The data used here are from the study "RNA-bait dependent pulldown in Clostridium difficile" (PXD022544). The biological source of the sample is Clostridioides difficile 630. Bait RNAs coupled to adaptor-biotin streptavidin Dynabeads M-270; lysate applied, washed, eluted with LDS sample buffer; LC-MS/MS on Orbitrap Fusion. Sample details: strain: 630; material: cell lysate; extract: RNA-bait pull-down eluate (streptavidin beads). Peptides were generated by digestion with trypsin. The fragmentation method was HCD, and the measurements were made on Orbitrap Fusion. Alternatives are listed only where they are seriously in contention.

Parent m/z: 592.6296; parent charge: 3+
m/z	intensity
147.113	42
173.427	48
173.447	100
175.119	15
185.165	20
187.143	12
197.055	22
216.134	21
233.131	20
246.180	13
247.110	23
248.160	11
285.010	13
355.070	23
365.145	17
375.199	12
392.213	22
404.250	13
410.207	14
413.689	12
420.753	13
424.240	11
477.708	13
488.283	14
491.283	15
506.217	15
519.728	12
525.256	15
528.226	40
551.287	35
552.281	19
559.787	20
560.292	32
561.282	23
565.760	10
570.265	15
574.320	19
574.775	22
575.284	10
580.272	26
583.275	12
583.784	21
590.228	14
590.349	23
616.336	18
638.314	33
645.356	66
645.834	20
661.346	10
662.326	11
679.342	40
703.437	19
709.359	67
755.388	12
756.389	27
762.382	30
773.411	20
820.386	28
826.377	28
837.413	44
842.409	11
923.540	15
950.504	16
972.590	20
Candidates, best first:
#1 SKNSYVM[Oxidation]IQASM[Oxidation]SAVK (confident, 99%)
Modified residues: oxidation on M7 and oxidation on M12
Molecular formula: C74H126N20O26S2
Theoretical neutral mass: 1774.8594 Da
Error: +4.3 ppm
Intensity explained: 42%
Backbone bonds with an ion: 11 of 15
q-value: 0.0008
Annotated peaks:
mz,ion
147.113,y1 +K
246.180,y2 +V
404.250,y4 +SA
551.287,y5 +M[Oxidation]
638.314,y6 +S
709.359,y7 +A
837.413,y8 +Q
950.504,y9 +I
216.134,b2 +SK
580.272,b5 +NSY
679.342,b6 +V
826.377,b7 +M[Oxidation]
413.689,b7 2+
574.320,y6-CH4SO
645.356,y7-CH4SO
773.411,y8-CH4SO
820.386,y8-NH3
410.207,y8-H2O 2+
762.382,b7-CH4SO
525.256,b9-H2O 2+
552.281,a5
365.145,internal NSY